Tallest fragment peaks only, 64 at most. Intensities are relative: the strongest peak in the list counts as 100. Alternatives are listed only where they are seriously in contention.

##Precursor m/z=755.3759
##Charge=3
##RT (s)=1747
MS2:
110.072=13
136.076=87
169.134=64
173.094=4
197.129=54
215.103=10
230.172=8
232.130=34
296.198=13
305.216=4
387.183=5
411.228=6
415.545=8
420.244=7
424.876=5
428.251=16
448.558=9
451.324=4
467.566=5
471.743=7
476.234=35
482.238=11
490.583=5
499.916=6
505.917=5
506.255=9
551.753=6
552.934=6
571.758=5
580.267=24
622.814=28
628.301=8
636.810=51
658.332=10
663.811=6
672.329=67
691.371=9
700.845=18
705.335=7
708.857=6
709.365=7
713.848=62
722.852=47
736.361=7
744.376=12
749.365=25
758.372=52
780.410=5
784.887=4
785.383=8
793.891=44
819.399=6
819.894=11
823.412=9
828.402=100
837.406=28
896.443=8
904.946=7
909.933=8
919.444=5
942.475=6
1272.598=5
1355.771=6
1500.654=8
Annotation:
m/z 232.130: y2+ +VN
m/z 428.251: y4+ +PV
m/z 420.244: b1+ +[TMTpro]-D
m/z 691.371: b3+ +RD
m/z 942.475: b5+ +NH
m/z 471.743: b5++
m/z 551.753: b6++ +C[Carbamidomethyl]
m/z 580.267: b7++ +G
m/z 636.810: b8++ +L
m/z 672.329: b9++ +A
m/z 722.852: b10++ +T
m/z 758.372: b11++ +A
m/z 793.891: b12++ +A
m/z 837.406: b13++ +S
m/z 215.103: y2-NH3+
m/z 411.228: y4-NH3+
m/z 571.758: b7-NH3++
m/z 628.301: b8-NH3++
m/z 663.811: b9-NH3++
m/z 713.848: b10-H2O++
m/z 784.887: b12-H2O++
m/z 785.383: b12-NH3++
m/z 828.402: b13-H2O++
m/z 909.933: b14-H2O++
m/z 749.365: precursor-H2O+++
m/z 169.134: int. PV-CO
m/z 173.094: int. AT
m/z 197.129: int. PV
m/z 296.198: int. PVV
m/z 110.072: imm(H)
m/z 136.076: imm(Y)
m/z 305.216: cleaved tag
Suggested sequence: [TMTpro]-DRDNHC[Carbamidomethyl]GLATAASYPVVN, secure
Precursor error: +3.6 ppm
Bonds covered: 13 of 17
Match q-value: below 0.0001
Source protein: Procathepsin L (Ctsl, P06797)
Location: 317-334
Taxon: Mus musculus
Precursor neutral mass: 2263.106 Da
Order taken from the database: R2-D3, N4-H5, P15-V16, V17-N18

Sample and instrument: The material is from Mus musculus. Sample details: material: medial prefrontal cortex. Protein digestion was performed with trypsin. Instrument of acquisition: Orbitrap Fusion Lumos.